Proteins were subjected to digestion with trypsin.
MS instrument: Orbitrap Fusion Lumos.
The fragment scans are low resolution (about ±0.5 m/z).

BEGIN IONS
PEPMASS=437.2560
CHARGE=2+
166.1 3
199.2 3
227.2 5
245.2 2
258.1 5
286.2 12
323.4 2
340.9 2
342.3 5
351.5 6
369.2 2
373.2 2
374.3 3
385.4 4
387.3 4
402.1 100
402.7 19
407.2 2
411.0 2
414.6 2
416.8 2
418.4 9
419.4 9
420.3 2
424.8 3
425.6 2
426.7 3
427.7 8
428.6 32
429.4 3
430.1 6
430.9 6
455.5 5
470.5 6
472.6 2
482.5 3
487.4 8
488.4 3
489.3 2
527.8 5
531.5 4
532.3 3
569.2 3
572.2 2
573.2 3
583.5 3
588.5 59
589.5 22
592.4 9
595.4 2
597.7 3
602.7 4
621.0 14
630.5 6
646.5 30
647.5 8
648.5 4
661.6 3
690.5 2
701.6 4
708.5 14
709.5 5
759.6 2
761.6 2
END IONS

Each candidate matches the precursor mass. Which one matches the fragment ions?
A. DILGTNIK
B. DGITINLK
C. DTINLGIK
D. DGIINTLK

B. Compare the matched b and y ions: 4 for A, 7 for B, 1 for C and 4 for D.

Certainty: 95%
Peak labels: 588.5 [y5], 428.6 [parent-H2O++], 589.5 [y5 iso1], 286.2 [b3], 487.4 [y4], 258.1 [a3], 387.3 [b4], 701.6 [y6], 374.3 [y3], 488.4 [y4 iso1], 369.2 [b4-H2O]